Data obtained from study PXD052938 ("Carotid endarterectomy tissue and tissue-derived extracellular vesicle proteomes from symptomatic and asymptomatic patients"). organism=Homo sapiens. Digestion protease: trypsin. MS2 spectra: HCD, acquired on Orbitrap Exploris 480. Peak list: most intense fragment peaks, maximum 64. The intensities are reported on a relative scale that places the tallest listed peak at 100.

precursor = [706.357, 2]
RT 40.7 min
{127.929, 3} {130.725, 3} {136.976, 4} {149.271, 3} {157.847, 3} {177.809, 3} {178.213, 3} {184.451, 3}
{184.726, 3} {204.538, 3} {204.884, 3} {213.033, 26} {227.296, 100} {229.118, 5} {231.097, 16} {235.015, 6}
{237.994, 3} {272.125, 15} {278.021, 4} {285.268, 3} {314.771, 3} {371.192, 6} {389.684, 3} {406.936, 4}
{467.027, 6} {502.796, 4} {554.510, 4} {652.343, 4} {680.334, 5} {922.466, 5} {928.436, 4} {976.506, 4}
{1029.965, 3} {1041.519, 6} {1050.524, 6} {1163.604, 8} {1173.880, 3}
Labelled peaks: y8+ (928.436) | y9+ +L (1041.519) | b3+ +GDV (272.125) | b4+ +V (371.192) | b10+ (1050.524) | b11+ +I (1163.604) | y2-H2O+ (231.097)
First choice: GDVVLQSDHVIET
Certainty: 90%
Molecular formula: C60H98N16O23
Intensity explained: 21%
Cleavages seen: 5 of 12
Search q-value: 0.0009
Source protein: Unconventional myosin-Ic (MYO1C, O00159)
Location: 990-1002
Observed mass: 1410.699 Da
Residues the ladder does not order: G1-V3, Q6-V10, E12-T13